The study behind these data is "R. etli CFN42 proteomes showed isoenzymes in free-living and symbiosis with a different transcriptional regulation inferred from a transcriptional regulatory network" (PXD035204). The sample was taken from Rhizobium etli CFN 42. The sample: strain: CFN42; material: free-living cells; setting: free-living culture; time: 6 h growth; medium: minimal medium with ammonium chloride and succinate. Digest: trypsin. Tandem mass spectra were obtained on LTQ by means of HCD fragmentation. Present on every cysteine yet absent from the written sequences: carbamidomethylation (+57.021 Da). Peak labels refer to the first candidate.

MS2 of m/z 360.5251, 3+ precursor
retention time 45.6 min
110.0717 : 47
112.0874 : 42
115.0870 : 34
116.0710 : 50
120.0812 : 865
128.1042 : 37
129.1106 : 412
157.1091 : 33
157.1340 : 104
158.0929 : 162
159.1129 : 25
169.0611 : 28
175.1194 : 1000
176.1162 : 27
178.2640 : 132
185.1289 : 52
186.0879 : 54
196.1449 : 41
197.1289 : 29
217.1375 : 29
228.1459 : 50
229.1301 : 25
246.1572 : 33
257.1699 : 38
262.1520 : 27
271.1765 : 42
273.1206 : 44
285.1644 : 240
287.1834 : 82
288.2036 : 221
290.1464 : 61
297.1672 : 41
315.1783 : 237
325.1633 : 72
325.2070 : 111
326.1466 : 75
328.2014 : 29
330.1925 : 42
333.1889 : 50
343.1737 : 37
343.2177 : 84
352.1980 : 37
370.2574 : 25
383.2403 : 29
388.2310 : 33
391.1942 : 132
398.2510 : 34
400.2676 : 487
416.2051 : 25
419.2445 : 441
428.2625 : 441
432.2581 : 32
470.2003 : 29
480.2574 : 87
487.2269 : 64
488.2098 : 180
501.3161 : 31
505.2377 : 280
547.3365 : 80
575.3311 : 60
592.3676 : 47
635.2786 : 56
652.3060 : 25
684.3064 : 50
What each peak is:
175.12,y1
290.15,y2
391.19,y3
505.24,y4
652.31,y5
228.15,b2
315.18,b3
158.09,b3++
428.26,b4
575.33,b5
157.11,y1-H2O
273.12,y2-NH3
487.23,y4-H2O
488.21,y4-NH3
635.28,y5-NH3
297.17,b3-H2O
287.18,a3
400.27,a4
547.34,a5
112.09,immonium R-NH3
120.08,immonium F
Best match: RASLFNTDR
Conf.: very strong
Modifications: none | Molecular formula: C45H74N16O15 | Cleavages seen: 7 of 8 | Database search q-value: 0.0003 | Species: Rhizobium etli | Stretches of unproven order: R1-A2